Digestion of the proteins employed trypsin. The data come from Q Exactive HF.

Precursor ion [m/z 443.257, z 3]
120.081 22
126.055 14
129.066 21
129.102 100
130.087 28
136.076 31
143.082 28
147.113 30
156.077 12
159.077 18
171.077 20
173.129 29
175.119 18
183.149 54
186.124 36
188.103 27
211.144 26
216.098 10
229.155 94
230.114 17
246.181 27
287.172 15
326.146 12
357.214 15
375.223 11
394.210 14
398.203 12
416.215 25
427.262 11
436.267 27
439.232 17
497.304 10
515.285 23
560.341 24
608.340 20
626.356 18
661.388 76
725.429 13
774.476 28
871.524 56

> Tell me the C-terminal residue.
Lysine (K)

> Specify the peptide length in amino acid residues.
13 residues.

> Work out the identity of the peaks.
147.113 -> y1, 246.181 -> y2, 375.223 -> y3, 560.341 -> y5, 661.388 -> y6, 774.476 -> y7, 871.524 -> y8, 436.267 -> y8^2, 216.098 -> b2, 129.102 -> y1-H2O, 130.087 -> y1-NH3, 229.155 -> y2-NH3, 357.214 -> y3-H2O, 427.262 -> y8-H2O^2, 326.146 -> b4-H2O, 439.232 -> b5-H2O, 188.103 -> a2, 129.066 -> int GA, 159.077 -> int TG, 183.149 -> int LP-CO, 186.124 -> int GK, 211.144 -> int LP, 230.114 -> int TGA, 287.172 -> int TGK, 416.215 -> int TGKE

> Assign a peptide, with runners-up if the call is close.
NTGALPLTGKEVK
Estimated probability: 99%
Runners-up: -

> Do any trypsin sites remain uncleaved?
The count is 1, after K10.

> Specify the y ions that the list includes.
y1, y2, y3, y5, y6, y7 and y8.